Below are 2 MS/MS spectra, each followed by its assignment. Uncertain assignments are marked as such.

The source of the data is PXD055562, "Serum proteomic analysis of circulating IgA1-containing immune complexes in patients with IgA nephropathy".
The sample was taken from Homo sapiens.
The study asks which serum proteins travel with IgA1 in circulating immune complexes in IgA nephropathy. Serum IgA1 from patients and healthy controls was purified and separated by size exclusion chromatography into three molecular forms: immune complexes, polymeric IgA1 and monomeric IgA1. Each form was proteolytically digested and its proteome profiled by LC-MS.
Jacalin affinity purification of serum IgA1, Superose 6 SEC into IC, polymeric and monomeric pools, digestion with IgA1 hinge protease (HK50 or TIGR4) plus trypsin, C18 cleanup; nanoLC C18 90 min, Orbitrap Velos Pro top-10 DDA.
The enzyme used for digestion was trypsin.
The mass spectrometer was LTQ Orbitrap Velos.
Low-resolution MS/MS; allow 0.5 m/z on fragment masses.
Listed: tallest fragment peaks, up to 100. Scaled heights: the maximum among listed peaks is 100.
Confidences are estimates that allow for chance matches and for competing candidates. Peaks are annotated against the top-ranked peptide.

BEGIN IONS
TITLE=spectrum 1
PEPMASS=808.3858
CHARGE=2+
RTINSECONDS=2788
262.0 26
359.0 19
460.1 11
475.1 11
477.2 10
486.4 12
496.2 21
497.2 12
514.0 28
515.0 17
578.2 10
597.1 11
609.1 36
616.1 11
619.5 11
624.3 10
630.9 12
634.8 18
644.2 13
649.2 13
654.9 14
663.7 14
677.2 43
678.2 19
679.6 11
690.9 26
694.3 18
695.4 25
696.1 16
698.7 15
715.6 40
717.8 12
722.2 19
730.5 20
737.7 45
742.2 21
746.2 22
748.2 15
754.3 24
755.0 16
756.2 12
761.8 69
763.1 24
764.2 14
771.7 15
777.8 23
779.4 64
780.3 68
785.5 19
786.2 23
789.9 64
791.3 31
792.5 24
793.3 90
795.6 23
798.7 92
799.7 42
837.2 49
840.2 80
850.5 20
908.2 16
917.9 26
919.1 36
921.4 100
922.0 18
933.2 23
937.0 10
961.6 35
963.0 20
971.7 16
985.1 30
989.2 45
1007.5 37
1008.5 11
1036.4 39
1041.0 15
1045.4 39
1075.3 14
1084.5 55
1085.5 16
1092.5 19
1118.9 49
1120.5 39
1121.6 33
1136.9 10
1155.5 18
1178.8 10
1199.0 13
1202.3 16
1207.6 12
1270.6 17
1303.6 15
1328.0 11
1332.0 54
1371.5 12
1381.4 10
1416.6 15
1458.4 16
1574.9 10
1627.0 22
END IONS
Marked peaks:
262.0 y(2) +DK
496.2 y(4) +SF
609.1 y(5) +L
779.4 y(7) +GI
850.5 y(8) +A
921.4 y(9) +A
1084.5 y(10) +Y
1270.6 y(11) +W
837.2 b(7)
1007.5 b(9) +GI
1120.5 b(10) +L
1207.6 b(11) +S
677.2 b(5)-H2O
748.2 b(6)-H2O
1092.5 a(10)
678.2 b(5)-H2O 13C
1008.5 b(9) 13C
1085.5 y(10) 13C
1121.6 b(10) 13C
Proposed peptides: {"EDTWYAAGILSFDK": "99%"}
Modifications: none
Calculated mass: 1614.7566 Da
Mass error: +0.3 ppm
Protein match: Haptoglobin-related protein (HPR, P00739)
Termini: one end was not made by the enzyme

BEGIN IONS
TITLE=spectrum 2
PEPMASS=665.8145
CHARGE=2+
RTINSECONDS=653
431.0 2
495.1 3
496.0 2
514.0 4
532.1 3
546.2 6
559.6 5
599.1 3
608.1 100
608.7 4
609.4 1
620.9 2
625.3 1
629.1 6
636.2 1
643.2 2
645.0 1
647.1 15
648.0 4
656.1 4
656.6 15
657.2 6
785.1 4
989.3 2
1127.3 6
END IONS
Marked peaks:
546.2 y(5)
495.1 y(9)^2
559.6 y(10)^2 +E
608.1 y(11)^2 +P
785.1 b(7)
1127.3 b(10) +RGE
643.2 y(6)-H2O
599.1 y(11)-H2O^2
514.0 a(5)
656.6 precursor-H2O^2
Proposed peptides: {"DPESLQDRGEGK": "75%"}